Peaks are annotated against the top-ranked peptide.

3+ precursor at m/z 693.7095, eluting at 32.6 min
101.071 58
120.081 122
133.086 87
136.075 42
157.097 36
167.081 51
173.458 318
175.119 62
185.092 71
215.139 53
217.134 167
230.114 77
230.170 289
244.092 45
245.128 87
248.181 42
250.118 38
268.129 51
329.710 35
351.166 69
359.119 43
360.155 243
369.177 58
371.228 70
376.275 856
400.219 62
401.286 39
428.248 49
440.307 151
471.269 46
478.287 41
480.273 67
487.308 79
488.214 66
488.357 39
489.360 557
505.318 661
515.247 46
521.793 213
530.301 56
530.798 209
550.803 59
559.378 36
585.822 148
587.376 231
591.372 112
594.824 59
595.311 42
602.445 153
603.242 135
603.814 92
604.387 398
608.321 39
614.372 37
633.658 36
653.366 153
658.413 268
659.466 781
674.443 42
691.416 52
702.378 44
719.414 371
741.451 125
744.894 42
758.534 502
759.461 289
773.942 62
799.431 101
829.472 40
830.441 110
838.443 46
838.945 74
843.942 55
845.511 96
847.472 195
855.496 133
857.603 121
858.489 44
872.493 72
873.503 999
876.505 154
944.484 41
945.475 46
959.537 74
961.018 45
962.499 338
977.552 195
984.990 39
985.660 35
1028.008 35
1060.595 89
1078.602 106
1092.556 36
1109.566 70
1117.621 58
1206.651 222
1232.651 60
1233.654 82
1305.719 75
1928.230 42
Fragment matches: 101.071 Imm-Q, 120.081 Imm-F, 217.134 internal-PF-CO, 230.170 whole tag, 244.092 internal-DQ, 245.128 internal-PF, 359.119 internal-DQD, 360.155 internal-PFD, 376.275 y1+, 440.307 b2+, 487.308 y2-H2O+, 488.214 internal-PFDQ, 505.318 y2+, 559.378 a3+, 587.376 b3+, 603.242 internal-PFDQD, 603.814 y8++, 604.387 y3+, 658.413 b4+, 719.414 y4+, 741.451 b5-H2O+, 759.461 b5+, 830.441 y5-NH3+, 845.511 a6+, 847.472 y5+, 855.496 b6-H2O+, 873.503 b6+, 944.484 y6-H2O+, 945.475 y6-NH3+, 962.499 y6+, 1109.566 y7+, 1117.621 b8+, 1232.651 b9+, 1233.654 b9+ isotope
What it could be:
1. (+229.16)-PLFATNPFDQDVEK(+229.16) - 99%
Modifications: a TMT 6/10/11-plex tag on the N-terminus and a TMT 6/10/11-plex tag on K14 | Molecular formula: C90[13C]8H149N19[15N]2O28 | Protein match: Signal transducing adapter molecule 1 (STAM, Q92783) | Taxon: Homo sapiens | Measured neutral mass: 2078.107 Da

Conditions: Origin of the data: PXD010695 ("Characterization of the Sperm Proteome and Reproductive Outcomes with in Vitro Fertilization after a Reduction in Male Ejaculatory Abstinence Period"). Derived from Homo sapiens. Conditions of this sample: material: sperm from semen; clinical group: normal. The protease used was trypsin. Which instrument and fragmentation? Orbitrap Fusion and HCD.